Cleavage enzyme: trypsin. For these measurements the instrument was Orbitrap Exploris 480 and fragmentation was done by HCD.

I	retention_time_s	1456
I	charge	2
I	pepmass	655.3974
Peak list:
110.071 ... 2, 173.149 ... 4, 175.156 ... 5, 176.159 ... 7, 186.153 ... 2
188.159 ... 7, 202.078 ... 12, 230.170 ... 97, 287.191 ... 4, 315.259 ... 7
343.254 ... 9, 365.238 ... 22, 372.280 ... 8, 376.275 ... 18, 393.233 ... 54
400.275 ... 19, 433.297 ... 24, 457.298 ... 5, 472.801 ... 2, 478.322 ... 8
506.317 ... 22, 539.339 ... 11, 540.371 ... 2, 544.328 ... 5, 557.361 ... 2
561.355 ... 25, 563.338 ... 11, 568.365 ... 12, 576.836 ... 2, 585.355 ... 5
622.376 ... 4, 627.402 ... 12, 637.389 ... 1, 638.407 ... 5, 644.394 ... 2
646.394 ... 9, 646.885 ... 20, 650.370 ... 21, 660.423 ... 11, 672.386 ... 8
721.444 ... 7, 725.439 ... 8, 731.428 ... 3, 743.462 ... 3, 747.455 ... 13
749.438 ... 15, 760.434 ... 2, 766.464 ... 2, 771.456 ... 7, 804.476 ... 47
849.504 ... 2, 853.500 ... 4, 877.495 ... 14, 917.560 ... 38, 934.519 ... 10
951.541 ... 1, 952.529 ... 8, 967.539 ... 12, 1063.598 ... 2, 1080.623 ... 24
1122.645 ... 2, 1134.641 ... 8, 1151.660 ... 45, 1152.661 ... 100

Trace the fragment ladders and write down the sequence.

At charge 2+, a precursor m/z of 655.3974 gives a neutral mass of 1308.780 Da.

y ions: C-terminus first, starting mass water plus a proton (19.018):
y1 376.275: +357.257 = K(+229.16)
y2 433.297: +57.022 = G
y3 561.355: +128.058 = Q
y4 660.423: +99.068 = V
y5 747.455: +87.032 = S
y6 804.476: +57.021 = G
y7 917.560: +113.084 = L/I
Interval from the last y ion to the full peptide (MH+): 392.23 = Y with the terminal +229.16

Reading the b ions from the N-terminus, with a proton (1.007) as the start:
b1 393.233: +392.226 = Y with the terminal +229.16
b2 506.317: +113.084 = L/I
b3 563.338: +57.021 = G
b4 650.370: +87.032 = S
b5 749.438: +99.068 = V
b6 877.495: +128.057 = Q
b7 934.519: +57.024 = G
What is left from the last b ion to MH+ less water: 357.26 = K(+229.16)

The peptide in the match is (tmt)-YIGSVQGK(tmt), at 1308.781 Da by calculation. The steps do not tell L from I, so the letters chosen there are not shown by the ladders.

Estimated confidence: 99%
Assignments: 230.170 intact tag, 393.233 b1, 804.476 y6, 917.560 y7, 561.355 y3, 433.297 y2, 506.317 b2, 365.238 a1, 650.370 b4, 646.885 p-NH3++, 376.275 y1, 749.438 b5, 877.495 b6, 747.455 y5, 563.338 b3, 660.423 y4, 934.519 b7, 646.394 p-H2O++, 478.322 a2, 721.444 a5, 544.328 y3-NH3, 622.376 a4, 731.428 b5-H2O, 849.504 a6